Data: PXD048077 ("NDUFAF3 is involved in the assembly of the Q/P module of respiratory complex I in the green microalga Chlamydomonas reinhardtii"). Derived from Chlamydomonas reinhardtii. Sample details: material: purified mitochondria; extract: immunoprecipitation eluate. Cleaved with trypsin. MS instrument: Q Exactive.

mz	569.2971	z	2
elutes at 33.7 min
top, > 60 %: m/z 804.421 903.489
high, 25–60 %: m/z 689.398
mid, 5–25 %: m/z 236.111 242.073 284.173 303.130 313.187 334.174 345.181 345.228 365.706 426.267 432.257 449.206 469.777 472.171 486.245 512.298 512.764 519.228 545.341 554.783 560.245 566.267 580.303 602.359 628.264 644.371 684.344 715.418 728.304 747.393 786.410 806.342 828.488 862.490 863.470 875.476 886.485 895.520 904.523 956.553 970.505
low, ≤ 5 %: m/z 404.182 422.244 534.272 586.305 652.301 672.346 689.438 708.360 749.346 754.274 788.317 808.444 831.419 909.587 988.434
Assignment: SFVDSGILSGR (99%)
Precursor error: -2.6 ppm; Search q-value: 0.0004; Precursor neutral mass: 1136.580 Da; Residues the ladder does not order: S1-F2, L8-R11
What each peak is: 804.421: y8 | 903.489: y9 | 689.398: y7 | 449.206: b4 | 786.410: y8-H2O | 602.359: y6 | 334.174: b3 | 545.341: y5 | 432.257: y4